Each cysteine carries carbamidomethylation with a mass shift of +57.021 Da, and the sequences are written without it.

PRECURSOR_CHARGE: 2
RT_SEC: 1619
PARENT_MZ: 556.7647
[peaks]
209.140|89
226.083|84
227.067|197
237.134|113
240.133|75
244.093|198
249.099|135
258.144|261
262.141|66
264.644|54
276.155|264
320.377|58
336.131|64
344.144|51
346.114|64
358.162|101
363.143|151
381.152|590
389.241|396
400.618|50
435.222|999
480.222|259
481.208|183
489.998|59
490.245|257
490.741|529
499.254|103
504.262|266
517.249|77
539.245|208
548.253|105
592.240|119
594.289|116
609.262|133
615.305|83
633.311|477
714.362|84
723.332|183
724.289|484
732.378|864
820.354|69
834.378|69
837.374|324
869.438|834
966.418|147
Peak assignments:
y2: 276.16
y3: 389.24
y4: 504.26
y5: 633.31
y6: 732.38
y7: 869.44
y7^2: 435.22
y8^2: 499.25
b2: 244.09
b3: 381.15
b4: 480.22
b5: 609.26
b6: 724.29
b7: 837.37
b8: 966.42
y2-H2O: 258.14
y5-H2O: 615.31
y6-H2O: 714.36
y8-H2O^2: 490.25
y8-NH3^2: 490.74
b2-H2O: 226.08
b2-NH3: 227.07
b3-H2O: 363.14
b5-NH3: 592.24
b7-NH3: 820.35
prec-NH3^2: 548.25
HV-CO internal: 209.14
HV internal: 237.13
VED internal: 344.14
EDL internal: 358.16
HVED internal: 481.21
Sequence: DQHVEDLEK - confident
Modified residues: none
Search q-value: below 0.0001
Neutral mass: 1111.515 Da

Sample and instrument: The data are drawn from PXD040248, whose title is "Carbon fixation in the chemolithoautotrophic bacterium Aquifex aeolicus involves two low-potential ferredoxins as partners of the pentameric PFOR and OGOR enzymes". This one is from Aquifex aeolicus. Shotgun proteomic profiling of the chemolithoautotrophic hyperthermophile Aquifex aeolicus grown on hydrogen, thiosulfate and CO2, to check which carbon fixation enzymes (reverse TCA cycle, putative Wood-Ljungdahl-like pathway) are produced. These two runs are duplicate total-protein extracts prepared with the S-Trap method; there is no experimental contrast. The sample: strain: VF5; material: cells; medium: SME mineral medium with H2/CO2 and thiosulfate; time: late exponential phase; extract: soluble fraction. The proteins were cleaved with trypsin. For these measurements the instrument was Q Exactive and fragmentation was done by HCD.